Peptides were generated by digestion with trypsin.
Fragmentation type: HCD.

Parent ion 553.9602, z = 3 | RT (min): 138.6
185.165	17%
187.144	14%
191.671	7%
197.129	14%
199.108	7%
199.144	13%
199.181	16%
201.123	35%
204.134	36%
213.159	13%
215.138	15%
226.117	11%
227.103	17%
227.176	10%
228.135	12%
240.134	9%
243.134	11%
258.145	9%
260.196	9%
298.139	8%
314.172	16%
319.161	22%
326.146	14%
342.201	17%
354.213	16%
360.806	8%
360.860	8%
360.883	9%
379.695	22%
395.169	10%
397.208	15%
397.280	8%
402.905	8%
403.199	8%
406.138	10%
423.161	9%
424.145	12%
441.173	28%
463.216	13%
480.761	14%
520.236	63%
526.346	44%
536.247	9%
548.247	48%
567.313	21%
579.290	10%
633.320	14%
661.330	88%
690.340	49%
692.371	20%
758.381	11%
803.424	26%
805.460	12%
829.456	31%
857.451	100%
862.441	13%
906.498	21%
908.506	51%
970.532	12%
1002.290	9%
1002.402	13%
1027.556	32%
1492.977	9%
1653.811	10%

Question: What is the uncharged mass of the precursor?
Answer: Result 1658.859 Da; calc: (m/z − 1.00728) × 3.

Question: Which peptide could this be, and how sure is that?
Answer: ERFDIPVIGIGGSN[Deamidated]GK, near certain, 98%

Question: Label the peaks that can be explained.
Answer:
| m/z | ion |
|---|---|
| 857.45 | b7 |
| 661.33 | b5 |
| 520.24 | y6 |
| 690.34 | y8 |
| 548.25 | b4 |
| 204.13 | y2 |
| 1027.56 | b9 |
| 829.46 | a7 |
| 803.42 | y9 |
| 319.16 | y3 |
| 379.70 | b6^2 |
| 185.17 | int(VI-CO) |
| 197.13 | int(PV) |
| 633.32 | y7 |
| 213.16 | int(VI) |
| 463.22 | y5 |
| 970.53 | b8 |
| 228.14 | int(GIG) |
| 758.38 | b6 |

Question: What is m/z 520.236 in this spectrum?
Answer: The peak at m/z 520.236 belongs to y6, i.e. the last 6 residues (GGSNGK), charge 1+.

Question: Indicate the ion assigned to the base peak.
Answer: mz=857.451; ion=b7; description=the first 7 residues (ERFDIPV), charge 1+

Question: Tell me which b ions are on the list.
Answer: b4, b5, b6, b7, b8 and b9.

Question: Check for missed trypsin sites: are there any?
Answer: 1 altogether: after R2.